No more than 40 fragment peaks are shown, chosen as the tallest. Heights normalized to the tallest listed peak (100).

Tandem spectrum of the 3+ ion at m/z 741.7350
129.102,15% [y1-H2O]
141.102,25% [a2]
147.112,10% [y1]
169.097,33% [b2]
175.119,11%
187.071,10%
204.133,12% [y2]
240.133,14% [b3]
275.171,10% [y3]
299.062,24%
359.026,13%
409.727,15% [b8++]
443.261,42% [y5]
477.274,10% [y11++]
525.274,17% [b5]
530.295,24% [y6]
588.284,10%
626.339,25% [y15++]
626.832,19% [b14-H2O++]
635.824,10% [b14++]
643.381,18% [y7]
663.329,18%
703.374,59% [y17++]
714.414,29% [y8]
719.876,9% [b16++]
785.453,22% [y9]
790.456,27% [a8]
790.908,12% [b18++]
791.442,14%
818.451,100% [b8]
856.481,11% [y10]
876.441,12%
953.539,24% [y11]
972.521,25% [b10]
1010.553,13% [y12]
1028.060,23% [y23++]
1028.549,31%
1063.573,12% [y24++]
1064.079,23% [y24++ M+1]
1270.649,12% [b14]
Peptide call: PAAERPPVPGPGSGPAAALSPAAGK (prob. 99%)
Mods: none | Theoretical neutral mass: 2222.1808 Da | Mass error: +1.1 ppm | Backbone bonds with an ion: 17 of 24

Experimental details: Sample source (organism): Homo sapiens. Acquired with HCD fragmentation.